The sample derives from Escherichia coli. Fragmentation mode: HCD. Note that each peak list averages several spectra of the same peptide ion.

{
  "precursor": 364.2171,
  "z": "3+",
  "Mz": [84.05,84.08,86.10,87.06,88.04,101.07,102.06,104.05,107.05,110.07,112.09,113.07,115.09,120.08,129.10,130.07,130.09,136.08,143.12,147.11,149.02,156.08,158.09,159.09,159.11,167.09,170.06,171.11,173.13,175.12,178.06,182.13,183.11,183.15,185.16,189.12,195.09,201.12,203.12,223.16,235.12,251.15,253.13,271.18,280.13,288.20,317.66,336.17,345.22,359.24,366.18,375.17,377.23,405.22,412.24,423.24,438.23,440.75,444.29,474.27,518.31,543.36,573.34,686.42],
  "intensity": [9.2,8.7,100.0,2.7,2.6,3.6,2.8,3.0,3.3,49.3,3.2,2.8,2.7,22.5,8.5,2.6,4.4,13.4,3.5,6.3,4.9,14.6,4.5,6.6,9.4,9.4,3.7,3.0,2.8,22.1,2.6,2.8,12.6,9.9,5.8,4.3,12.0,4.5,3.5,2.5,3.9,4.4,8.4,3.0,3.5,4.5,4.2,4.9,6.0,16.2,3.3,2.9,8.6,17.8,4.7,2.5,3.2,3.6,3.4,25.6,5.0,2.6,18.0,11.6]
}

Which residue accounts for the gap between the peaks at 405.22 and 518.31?
The gap is 113.09, which matches leucine or isoleucine (L/I), residue mass 113.08.

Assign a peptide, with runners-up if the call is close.
PIGHLVDALR, 0.99

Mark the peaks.
175.12 (y1), 288.20 (y2), 359.24 (y3), 474.27 (y4), 573.34 (y5), 686.42 (y6), 412.24 (y7++), 440.75 (y8++), 405.22 (b4), 203.12 (b4++), 518.31 (b5), 158.09 (y1-NH3), 271.18 (y2-NH3), 183.15 (a2), 377.23 (a4), 143.12 (int. IG-CO), 167.09 (int. GH-CO), 171.11 (int. IG), 195.09 (int. GH), 223.16 (int. HL-CO), 251.15 (int. HL), 86.10 (immonium L/I), 88.04 (immonium D), 110.07 (immonium H), 112.09 (immonium R-NH3)